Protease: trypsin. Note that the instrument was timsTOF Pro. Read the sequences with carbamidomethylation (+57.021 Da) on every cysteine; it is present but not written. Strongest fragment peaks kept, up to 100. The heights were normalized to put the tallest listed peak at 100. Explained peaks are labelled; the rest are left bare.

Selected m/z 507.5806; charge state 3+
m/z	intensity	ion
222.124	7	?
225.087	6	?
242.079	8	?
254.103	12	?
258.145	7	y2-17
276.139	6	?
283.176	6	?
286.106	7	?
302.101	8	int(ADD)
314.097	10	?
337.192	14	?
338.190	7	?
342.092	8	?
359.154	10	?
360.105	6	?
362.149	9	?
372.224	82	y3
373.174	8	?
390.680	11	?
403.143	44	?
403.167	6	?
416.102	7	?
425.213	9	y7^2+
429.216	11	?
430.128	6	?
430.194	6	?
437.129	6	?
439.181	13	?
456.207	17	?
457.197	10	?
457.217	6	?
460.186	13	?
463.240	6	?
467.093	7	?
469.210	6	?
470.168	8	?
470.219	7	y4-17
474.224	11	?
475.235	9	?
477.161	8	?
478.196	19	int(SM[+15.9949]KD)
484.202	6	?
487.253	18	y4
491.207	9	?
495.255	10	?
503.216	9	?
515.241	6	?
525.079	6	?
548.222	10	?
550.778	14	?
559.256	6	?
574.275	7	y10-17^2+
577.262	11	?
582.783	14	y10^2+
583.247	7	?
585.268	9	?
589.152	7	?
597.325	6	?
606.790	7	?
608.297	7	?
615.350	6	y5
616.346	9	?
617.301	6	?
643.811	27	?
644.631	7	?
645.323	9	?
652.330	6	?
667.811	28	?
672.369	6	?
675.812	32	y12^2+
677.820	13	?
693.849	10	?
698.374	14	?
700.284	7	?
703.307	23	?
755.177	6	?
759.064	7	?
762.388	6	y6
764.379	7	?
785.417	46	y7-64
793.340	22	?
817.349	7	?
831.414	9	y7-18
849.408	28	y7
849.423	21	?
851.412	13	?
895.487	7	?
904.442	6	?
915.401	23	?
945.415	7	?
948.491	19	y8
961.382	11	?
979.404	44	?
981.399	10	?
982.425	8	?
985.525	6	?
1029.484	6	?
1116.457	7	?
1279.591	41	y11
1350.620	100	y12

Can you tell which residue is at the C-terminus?
Lysine, symbol K.

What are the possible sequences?
AVADDTVSM[+15.9949]KDPQK (confidence 0.99)

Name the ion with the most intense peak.
m/z 1350.620 is due to y12, that is, the last 12 residues (ADDTVSMKDPQK), charge 1+.

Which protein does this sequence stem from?
Ubiquinol-cytochrome c reductase iron-sulfur subunit (CCNA_00505, A0A0H3C5K1), residues 94 to 107.